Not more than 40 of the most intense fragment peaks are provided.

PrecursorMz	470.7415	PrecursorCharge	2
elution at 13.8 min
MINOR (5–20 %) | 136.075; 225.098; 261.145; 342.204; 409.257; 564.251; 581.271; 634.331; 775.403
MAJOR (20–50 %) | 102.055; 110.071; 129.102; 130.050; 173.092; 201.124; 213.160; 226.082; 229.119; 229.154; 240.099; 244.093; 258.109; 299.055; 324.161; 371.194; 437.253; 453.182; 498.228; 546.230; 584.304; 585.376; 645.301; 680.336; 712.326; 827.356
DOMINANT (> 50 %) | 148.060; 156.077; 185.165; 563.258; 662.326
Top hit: ENLSHVIE (0.99)
Mods: none
Molecular formula: C40H65N11O15
Calculated monoisotopic mass: 939.4662 Da
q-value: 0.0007
From protein: Pyridoxal phosphate homeostasis protein (SAMN02745219_00665, A0A1M6CFQ8)
Position in protein: 5-12
Precursor neutral mass: 939.468 Da
Termini: one end was not made by the enzyme
Order taken from the database: E1-N2, S4-H5
Fragment matches:
102.06 → a1
110.07 → imm(H)
130.05 → y1-H2O
148.06 → y1
185.17 → int. VI-CO
201.12 → int. LS
213.16 → int. VI
225.10 → int. SH
226.08 → b2-H2O
244.09 → b2
261.15 → y2
342.20 → y3-H2O
437.25 → int. LSHV
563.26 → b5-H2O
581.27 → b5
584.30 → y5
662.33 → b6-H2O
680.34 → b6
775.40 → b7-H2O

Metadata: The sample: organism: Desulfofundulus kuznetsovii; strain: TPOSR; material: cells; genotype: wild type; treatment: electron donor: butanol; dose: 5 mM; medium: sulfate basal medium with cobalt and vitamin B12; time: mid-exponential phase; setting: 55 °C. The peptides come from proteins digested with trypsin. Instrument and fragmentation method: Orbitrap Exploris 480, HCD.